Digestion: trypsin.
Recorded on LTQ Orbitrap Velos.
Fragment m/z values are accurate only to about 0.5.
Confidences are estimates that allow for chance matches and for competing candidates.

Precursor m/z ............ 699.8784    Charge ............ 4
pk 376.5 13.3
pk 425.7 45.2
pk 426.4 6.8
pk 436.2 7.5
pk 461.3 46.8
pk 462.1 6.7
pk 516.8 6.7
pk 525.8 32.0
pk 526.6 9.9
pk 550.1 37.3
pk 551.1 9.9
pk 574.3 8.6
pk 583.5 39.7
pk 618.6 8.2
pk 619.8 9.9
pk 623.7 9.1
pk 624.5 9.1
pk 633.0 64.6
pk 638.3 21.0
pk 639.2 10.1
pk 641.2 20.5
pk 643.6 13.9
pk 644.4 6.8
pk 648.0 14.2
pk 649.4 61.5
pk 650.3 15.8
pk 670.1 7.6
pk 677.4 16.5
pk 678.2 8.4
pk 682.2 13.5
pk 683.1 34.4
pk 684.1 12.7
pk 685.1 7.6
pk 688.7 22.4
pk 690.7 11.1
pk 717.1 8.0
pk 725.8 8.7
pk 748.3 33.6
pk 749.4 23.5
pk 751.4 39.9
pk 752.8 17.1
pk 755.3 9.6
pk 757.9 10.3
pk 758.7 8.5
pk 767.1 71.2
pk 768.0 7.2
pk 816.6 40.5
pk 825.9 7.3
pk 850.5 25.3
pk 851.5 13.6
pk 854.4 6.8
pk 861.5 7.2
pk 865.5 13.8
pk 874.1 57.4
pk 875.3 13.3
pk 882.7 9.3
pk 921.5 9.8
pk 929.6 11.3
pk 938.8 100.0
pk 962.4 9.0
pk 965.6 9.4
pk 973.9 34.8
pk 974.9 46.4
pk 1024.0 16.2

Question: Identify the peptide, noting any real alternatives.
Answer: {"ASRPLLIVAEDVEGEALATLVVNNM[Oxidation]R": "99%"}

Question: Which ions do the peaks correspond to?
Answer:
938.8 y17 2+
767.1 y14 2+
633.0 b12 2+
649.4 y5
874.1 y16 2+
461.3 b9 2+
425.7 b8 2+
816.6 y15 2+
751.4 b7
583.5 b11 2+
550.1 y4
973.9 y18 2+
748.3 y6
525.8 b10 2+
850.5 b8
638.3 b6
1024.0 y19 2+
650.3 y5 isotope
851.5 b8 isotope
639.2 b6 isotope
551.1 y4 isotope
921.5 b9
882.7 b17 2+
962.4 y8
725.8 b14 2+
436.2 y3
825.9 b16 2+
861.5 y7

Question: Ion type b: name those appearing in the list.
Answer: b6, b7, b8, b9, b10, b11, b12, b14, b16 and b17.

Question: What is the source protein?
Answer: Chaperonin GroEL 1 (groEL1, Q9KNR7), residues 243 to 268.

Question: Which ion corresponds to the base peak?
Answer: Ion: y17 2+. m/z: 938.8. Corresponds to the last 17 residues (EDVEGEALATLVVNNMR), charge 2+.

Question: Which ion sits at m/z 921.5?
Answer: Ion b9 is the peak at m/z 921.5: the first 9 residues (ASRPLLIVA), charge 1+.